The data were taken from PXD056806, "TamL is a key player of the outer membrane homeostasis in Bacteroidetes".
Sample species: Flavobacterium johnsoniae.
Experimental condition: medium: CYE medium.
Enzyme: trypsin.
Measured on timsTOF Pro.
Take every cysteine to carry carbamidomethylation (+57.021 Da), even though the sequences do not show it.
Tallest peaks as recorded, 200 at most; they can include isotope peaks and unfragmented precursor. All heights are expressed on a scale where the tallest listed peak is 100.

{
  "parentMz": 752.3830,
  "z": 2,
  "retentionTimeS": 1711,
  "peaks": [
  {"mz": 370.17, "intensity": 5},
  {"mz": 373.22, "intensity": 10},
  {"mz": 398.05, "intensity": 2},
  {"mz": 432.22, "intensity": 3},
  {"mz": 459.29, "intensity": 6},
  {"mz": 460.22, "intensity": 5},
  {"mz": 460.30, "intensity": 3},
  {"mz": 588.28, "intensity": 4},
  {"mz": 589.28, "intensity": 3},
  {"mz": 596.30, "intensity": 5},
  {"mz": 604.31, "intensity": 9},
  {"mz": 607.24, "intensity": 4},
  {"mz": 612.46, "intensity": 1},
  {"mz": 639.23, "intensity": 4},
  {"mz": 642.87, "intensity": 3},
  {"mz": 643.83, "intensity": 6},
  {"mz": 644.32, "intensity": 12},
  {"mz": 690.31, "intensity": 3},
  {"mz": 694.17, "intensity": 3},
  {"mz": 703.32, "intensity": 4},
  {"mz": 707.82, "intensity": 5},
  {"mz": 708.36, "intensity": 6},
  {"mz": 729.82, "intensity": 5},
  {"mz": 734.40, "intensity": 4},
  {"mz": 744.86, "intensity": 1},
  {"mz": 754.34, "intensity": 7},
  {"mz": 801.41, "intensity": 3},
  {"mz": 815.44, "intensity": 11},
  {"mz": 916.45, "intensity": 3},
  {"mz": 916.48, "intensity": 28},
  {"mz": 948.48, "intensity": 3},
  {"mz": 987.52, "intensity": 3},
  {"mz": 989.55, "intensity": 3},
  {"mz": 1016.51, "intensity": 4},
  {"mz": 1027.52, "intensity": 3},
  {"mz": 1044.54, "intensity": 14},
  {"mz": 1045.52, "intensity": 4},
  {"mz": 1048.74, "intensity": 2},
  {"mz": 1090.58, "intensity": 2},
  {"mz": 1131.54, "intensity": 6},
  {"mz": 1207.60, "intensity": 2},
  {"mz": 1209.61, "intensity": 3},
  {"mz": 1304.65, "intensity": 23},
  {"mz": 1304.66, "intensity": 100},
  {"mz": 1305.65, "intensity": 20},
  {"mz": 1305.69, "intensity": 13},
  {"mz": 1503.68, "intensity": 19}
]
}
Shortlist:
1. AQPYGATTNNLPTR | 99%
Modified residues: none; Precursor mass error: +2.5 ppm; Share of listed intensity explained: 63%; Bonds covered: 7 of 13; Termini: one end was not made by the enzyme; Residues the ladder does not order: A1-Q2, T8-L11, P12-R14
Ion assignments: {"373.22": "y3", "432.22": "a4", "460.22": "b4", "588.28": "b6", "589.28": "b6 isotope", "604.31": "y11++", "643.83": "y12-H2O++", "644.32": "y12-NH3++", "708.36": "y13-NH3++", "815.44": "y7", "916.48": "y8", "987.52": "y9", "1027.52": "y10-NH3", "1044.54": "y10", "1131.54": "b11", "1207.60": "y11", "1304.66": "y12", "1305.65": "y12 isotope"}